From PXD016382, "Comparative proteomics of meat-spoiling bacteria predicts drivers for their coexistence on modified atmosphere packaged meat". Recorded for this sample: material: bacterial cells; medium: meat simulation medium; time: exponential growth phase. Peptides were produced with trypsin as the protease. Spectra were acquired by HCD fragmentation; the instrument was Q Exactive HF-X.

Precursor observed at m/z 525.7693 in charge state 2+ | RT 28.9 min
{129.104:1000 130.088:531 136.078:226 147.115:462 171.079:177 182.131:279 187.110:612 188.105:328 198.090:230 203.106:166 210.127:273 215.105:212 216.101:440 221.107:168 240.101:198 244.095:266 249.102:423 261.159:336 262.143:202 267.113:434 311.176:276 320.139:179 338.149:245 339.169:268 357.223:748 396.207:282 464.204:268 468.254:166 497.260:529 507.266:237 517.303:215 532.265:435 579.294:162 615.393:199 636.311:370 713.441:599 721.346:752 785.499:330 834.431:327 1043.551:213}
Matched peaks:
129.104  y(1)-H2O
721.346  y(7)
130.088  y(1)-NH3
147.115  y(1)
216.101  b(2)
188.105  a(2)
834.431  y(8)
311.176  b(3)-H2O
464.204  y(4)
198.090  b(2)-H2O
262.143  y(2)
Suggested sequence: NTISAVSDDK isolated at M+1
Reliability: 0.90
Lower-ranked matches: ETAIEVM[Oxidation]NK 0.05
The fragments do not clearly separate these candidates.
PTMs: none; Bonds covered: 5 of 9
Probable co-eluting peptide: EHAVAAVINK (2+), giving y(2) 261.159, b(2) 267.113, b(3) 338.149, b(6) 579.294, y(6) 615.393, y(8) 785.499